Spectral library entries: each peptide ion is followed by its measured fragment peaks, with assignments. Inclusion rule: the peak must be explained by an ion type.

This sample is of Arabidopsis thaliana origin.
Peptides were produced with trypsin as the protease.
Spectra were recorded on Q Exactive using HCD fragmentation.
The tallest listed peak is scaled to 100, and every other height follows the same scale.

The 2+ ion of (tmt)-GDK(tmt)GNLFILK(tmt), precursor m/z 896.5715
> 230.170/100 [intact tag]
> 376.275/80 [y1]
> 402.218/35 [b2]
> 465.775/6 [b5²⁺]
> 489.360/54 [y2]
> 522.317/10 [b6²⁺]
> 595.852/42 [b7²⁺]
> 602.445/25 [y3]
> 652.392/30 [b8²⁺]
> 695.962/89 [y8²⁺]
> 708.928/14 [b9²⁺]
> 749.512/27 [y4]
> 753.477/10 [y9²⁺]
> 759.478/19 [b3]
> 816.497/6 [b4]
> 862.593/12 [y5]
> 887.567/34 [parent-H2O²⁺]
> 888.064/47 [parent-NH3²⁺]
> 930.540/30 [b5]
> 976.646/6 [y6]
> 1015.634/18 [a6]
> 1043.625/29 [b6]
> 1162.697/16 [a7]
> 1190.691/50 [b7]
> 1275.774/11 [a8]
> 1303.779/43 [b8]
> 1390.909/21 [y8]
> 1416.868/35 [b9]
How sure: high, 99%